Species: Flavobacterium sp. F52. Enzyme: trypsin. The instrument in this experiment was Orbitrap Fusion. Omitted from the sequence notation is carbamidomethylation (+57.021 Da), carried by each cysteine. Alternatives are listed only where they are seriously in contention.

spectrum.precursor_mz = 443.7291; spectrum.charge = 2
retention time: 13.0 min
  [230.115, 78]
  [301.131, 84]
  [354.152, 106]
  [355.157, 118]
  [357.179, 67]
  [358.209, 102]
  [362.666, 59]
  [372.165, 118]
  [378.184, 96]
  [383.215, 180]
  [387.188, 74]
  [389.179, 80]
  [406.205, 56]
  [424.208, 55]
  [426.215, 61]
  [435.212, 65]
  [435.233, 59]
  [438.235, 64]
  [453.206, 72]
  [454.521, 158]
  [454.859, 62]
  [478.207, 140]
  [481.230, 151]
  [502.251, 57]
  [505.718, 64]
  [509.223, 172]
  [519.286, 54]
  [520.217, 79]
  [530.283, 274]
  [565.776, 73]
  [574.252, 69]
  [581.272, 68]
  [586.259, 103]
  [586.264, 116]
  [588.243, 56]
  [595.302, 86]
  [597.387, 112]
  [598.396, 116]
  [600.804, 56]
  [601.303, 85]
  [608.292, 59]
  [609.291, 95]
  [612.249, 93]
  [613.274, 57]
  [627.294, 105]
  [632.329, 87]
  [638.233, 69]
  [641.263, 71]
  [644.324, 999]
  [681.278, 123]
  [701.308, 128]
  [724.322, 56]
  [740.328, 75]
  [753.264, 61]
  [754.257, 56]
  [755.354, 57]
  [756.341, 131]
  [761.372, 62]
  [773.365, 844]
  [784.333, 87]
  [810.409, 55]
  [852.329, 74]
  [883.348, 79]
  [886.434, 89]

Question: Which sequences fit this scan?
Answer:
1. IENFAHR (95%)

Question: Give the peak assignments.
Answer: 383.22 [y3] | 530.28 [y4] | 644.32 [y5] | 773.37 [y6] | 387.19 [y6++] | 357.18 [b3] | 627.29 [y5-NH3] | 755.35 [y6-H2O] | 756.34 [y6-NH3] | 378.18 [y6-H2O++] | 435.21 [precursor-NH3++]